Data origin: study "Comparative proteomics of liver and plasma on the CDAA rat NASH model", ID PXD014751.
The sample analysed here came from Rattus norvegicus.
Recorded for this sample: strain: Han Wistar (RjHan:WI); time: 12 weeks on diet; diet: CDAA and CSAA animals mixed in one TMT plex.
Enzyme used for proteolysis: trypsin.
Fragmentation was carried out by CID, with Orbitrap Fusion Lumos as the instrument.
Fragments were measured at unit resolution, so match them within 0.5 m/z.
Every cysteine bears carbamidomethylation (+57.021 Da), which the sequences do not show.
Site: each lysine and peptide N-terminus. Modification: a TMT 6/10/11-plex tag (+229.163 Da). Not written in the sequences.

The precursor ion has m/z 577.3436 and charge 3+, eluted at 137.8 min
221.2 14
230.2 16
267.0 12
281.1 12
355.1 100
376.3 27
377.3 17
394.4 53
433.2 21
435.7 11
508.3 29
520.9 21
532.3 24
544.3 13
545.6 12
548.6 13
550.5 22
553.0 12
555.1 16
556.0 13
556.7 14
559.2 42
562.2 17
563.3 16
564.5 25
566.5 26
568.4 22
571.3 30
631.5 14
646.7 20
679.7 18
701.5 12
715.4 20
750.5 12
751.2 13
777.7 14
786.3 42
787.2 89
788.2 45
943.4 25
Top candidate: VQEEIDRVVGK
Conf.: very strong, 99%
Lower-ranked matches: -
Monoisotopic mass: 1729.0140 Da
Mass error: -2.9 ppm
Share of listed intensity explained: 28%
Cleavages seen: 7 of 10
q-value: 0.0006
Assignments:
221.2 14 unassigned
230.2 16 unassigned
267.0 12 unassigned
281.1 12 unassigned
355.1 100 unassigned
376.3 27 y1
377.3 17 unassigned
394.4 53 y5++
433.2 21 y2
435.7 11 unassigned
508.3 29 y7++
520.9 21 unassigned
532.3 24 y3
544.3 13 unassigned
545.6 12 unassigned
548.6 13 unassigned
550.5 22 b7++
553.0 12 unassigned
555.1 16 unassigned
556.0 13 unassigned
556.7 14 unassigned
559.2 42 unassigned
562.2 17 unassigned
563.3 16 unassigned
564.5 25 unassigned
566.5 26 unassigned
568.4 22 unassigned
571.3 30 precursor-H2O+++
631.5 14 y4
646.7 20 unassigned
679.7 18 unassigned
701.5 12 y10++
715.4 20 b4
750.5 12 unassigned
751.2 13 unassigned
777.7 14 unassigned
786.3 42 unassigned
787.2 89 unassigned
788.2 45 unassigned
943.4 25 b6